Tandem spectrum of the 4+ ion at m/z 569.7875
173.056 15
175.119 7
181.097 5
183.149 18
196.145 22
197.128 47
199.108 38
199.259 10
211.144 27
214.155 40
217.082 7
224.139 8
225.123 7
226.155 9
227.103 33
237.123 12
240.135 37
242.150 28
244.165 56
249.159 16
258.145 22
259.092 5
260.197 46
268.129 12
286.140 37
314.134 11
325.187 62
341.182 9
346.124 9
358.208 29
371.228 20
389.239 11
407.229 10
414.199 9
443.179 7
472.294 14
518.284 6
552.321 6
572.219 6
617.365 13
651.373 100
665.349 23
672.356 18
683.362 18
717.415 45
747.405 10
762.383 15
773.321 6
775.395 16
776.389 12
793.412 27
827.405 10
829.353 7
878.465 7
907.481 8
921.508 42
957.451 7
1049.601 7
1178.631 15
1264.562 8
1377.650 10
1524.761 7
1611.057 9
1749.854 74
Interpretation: DGLQLPESEEEKKQFEELK (confidence 99%)
Elemental formula: C99H158N24O37
Calculated monoisotopic mass: 2275.1220 Da
Error: -0.5 ppm
Backbone bonds with an ion: 13 of 18
Measured neutral mass: 2275.121 Da
Residues whose order the peaks leave open: D1-G2, P6-E7, S8-E10, L18-K19
Explained peaks:
m/z 260.197: y2
m/z 389.239: y3
m/z 518.284: y4
m/z 665.349: y5
m/z 793.412: y6
m/z 921.508: y7
m/z 1049.601: y8
m/z 1178.631: y9
m/z 762.383: y12++
m/z 1749.854: y14
m/z 173.056: b2
m/z 286.140: b3
m/z 414.199: b4
m/z 371.228: y3-H2O
m/z 775.395: y6-H2O
m/z 776.389: y6-NH3
m/z 268.129: b3-H2O
m/z 258.145: a3
m/z 314.134: internal PES
m/z 346.124: internal ESE
m/z 443.179: internal PESE
m/z 572.219: internal PESEE

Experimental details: Derived from Schistosoma mansoni. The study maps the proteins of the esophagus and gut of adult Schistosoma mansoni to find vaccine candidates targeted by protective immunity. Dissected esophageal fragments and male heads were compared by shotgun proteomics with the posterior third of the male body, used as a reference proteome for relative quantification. The sample: material: esophageal fragment; time: adult, 45 days after mouse infection. Proteolysis: trypsin.